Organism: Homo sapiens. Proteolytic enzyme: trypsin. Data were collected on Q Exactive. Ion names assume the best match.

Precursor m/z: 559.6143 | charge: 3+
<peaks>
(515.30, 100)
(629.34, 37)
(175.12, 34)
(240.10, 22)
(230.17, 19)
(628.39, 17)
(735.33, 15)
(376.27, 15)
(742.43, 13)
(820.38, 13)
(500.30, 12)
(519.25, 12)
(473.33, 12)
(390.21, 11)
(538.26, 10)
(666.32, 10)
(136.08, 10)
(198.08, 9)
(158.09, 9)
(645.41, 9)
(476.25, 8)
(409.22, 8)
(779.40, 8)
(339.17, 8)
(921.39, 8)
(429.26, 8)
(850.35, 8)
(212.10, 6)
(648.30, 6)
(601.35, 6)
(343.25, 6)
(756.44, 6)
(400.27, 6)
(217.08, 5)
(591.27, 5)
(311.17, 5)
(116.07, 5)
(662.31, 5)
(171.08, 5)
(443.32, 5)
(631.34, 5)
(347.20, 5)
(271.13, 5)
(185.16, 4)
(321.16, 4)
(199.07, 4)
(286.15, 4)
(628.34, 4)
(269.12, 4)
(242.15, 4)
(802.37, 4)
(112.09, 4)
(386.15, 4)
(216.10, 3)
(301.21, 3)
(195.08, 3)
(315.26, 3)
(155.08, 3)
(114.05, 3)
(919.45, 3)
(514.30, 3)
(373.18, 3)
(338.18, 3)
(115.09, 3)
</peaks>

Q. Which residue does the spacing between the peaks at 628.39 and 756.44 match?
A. Observed 128.05, residue mass 128.06, matched to glutamine (Q).

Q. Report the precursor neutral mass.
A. The m/z less the proton mass (1.00728), all multiplied by 3, is 1675.821 Da.

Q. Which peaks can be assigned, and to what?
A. [(175.12, "y1"), (390.21, "y3"), (519.25, "y4"), (648.30, "y5"), (735.33, "y6"), (850.35, "y7"), (921.39, "y8"), (343.25, "b1"), (400.27, "b2"), (515.30, "b3"), (628.39, "b4"), (756.44, "b5"), (158.09, "y1-NH3"), (286.15, "y2-NH3"), (373.18, "y3-NH3"), (315.26, "a1"), (199.07, "internal SE-H2O"), (216.10, "internal SQ"), (217.08, "internal SE"), (242.15, "internal LQ"), (112.09, "imm(R-NH3)"), (230.17, "intact tag")]

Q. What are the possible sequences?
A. (+229.16)-LGDLQADSEESQR (99%)